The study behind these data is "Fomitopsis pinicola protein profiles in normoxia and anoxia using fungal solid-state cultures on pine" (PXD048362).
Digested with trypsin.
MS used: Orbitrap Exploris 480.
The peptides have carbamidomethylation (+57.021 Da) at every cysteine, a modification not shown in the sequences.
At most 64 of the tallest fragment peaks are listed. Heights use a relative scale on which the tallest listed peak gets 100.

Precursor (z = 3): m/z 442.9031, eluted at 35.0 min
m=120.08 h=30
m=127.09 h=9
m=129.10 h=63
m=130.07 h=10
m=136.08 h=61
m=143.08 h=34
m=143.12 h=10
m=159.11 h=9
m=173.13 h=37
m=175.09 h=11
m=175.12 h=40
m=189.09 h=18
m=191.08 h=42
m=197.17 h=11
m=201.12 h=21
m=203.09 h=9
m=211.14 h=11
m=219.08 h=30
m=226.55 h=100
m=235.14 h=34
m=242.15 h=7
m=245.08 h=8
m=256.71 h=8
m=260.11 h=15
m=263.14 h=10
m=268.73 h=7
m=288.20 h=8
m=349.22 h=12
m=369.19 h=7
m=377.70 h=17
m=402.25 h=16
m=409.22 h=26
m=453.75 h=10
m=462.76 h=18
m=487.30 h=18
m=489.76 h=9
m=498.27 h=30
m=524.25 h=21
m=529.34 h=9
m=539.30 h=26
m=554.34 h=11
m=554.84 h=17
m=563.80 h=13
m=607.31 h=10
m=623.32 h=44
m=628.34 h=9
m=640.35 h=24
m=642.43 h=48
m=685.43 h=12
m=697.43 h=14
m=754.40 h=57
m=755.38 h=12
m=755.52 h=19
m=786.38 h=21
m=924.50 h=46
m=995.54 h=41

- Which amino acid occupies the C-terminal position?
  Arginine (R)

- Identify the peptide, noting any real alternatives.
  1) ISMAGLNTHNIR - almost certain

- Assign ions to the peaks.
  a2+ 173.13, y1+ 175.12, b2+ 201.12, internal AGL 242.15, internal MAG 260.11, y2+ 288.20, y6-NH3++ 369.19, y6++ 377.70, y3+ 402.25, y8-H2O++ 453.75, y8++ 462.76, y9-NH3++ 489.76, y9++ 498.27, y4+ 539.30, y10++ 563.80, y11++ 607.31, y5+ 640.35, y6+ 754.40, y8+ 924.50, y9+ 995.54